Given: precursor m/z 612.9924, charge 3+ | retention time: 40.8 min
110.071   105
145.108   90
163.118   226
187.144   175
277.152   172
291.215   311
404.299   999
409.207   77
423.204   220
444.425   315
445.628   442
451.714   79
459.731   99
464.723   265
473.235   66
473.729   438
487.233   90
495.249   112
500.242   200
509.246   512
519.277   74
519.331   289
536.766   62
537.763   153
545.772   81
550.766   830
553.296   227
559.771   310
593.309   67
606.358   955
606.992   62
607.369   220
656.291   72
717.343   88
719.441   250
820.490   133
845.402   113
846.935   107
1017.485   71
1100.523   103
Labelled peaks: {"404.299": "y2", "606.358": "y4", "550.766": "b8-H2O^2", "509.246": "b7^2", "473.729": "b6^2", "291.215": "y1", "559.771": "b8^2", "519.331": "y3", "464.723": "b6-H2O^2", "719.441": "y5", "553.296": "b3", "423.204": "b5^2", "500.242": "b7-H2O^2", "277.152": "b3^2", "820.490": "y6", "845.402": "b5", "110.071": "immonium H", "1100.523": "b8-H2O", "145.108": "cleaved tag", "717.343": "b11^2", "519.277": "y12^3", "1017.485": "b7", "606.992": "precursor-H2O^3"}
Assignment: (+144.10)-HRDYETATLSDIK(+144.10)
How sure: 99%
Chemical formula: C74[13C]6H129N21[15N]2O26
Mass error: -3.7 ppm
Share of listed intensity explained: 74%
From protein: Alpha-actinin-4 (ACTN4, O43707)
Position in protein: 438-450
Organism: Homo sapiens

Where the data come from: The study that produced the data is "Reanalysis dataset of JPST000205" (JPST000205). Derived from Homo sapiens. Sample conditions: strain: HCT116; material: cells; health: colorectal cancer; itraq mix: metastatic clone (116, 117) vs non-metastatic parent clone (114, 115). The protein sample was treated with trypsin for digestion. Recorded on LTQ Orbitrap Velos.